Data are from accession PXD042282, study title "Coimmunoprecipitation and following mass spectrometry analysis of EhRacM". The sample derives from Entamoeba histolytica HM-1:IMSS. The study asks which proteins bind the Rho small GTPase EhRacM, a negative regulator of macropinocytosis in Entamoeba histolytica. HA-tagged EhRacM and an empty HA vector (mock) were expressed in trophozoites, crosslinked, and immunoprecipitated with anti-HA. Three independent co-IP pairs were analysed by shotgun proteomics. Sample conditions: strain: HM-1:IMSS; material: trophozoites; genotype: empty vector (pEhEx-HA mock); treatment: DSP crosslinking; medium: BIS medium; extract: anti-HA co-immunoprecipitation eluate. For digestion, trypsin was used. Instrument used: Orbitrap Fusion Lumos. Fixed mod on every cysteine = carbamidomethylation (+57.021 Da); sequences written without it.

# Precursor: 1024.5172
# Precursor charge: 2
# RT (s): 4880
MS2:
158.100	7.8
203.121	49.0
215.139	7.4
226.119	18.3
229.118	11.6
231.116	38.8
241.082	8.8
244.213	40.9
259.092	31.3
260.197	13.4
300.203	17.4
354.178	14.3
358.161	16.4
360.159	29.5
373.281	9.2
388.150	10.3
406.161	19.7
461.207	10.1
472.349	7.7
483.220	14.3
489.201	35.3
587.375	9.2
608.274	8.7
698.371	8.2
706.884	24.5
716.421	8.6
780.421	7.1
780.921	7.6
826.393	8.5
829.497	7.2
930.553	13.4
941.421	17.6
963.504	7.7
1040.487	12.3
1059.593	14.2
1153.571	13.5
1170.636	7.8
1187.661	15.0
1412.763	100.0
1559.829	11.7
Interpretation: MVEEFPQQETLEDVLLK
Conf.: very strong
Close rivals: nothing close
Modifications: none | Chemical formula: C91H146N20O31S | Calculated monoisotopic mass: 2047.0184 Da | Precursor error: +0.7 ppm | Explained intensity: 80% | Observed mass: 2047.020 Da | Stretches of unproven order: M1-V2, P6-Q7, L16-K17
Peaks accounted for: 203.121 (a2), 215.139 (internal-TL), 226.119 (internal-PQ), 229.118 (internal-VE), 231.116 (b2), 241.082 (internal-EE-H2O), 259.092 (internal-EE), 260.197 (y2), 354.178 (internal-PQQ), 358.161 (internal-VEE), 360.159 (b3), 373.281 (y3), 388.150 (internal-EEF-H2O), 406.161 (internal-EEF), 461.207 (a4), 472.349 (y4), 483.220 (internal-PQQE), 489.201 (b4), 587.375 (y5), 698.371 (y12-NH3^2+), 706.884 (y12^2+), 716.421 (y6), 780.421 (y13^2+), 780.921 (y13^2+ M+1), 829.497 (y7), 930.553 (y8), 1059.593 (y9), 1187.661 (y10), 1412.763 (y12), 1559.829 (y13)